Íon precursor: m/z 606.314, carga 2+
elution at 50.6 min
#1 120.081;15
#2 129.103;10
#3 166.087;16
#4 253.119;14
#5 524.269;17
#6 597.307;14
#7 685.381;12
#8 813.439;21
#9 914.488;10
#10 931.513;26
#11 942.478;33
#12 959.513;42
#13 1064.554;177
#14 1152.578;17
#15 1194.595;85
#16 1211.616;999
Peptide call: RLREFQESF (prob. 90%)
PTMs: none
Calculated monoisotopic mass: 1210.6095 Da
Bonds covered: 2 of 8
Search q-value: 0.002
Taxon: Homo sapiens
Neutral mass: 1210.613 Da
Residues whose order the peaks leave open: R1-E7
Ion assignments:
1211.616 precursor
959.513 b7
942.478 b7-NH3
931.513 a7
813.439 b6-NH3
166.087 y1
120.081 Imm-F
253.119 y2
597.307 precursor-H2O²⁺
685.381 b5-NH3

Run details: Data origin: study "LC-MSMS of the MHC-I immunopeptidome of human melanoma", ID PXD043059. This one is from Homo sapiens. Conditions of this sample: extract: MHC class I immunoprecipitated peptides. A protease was not used on the sample before the peptides were measured. The instrument used was orbitrap.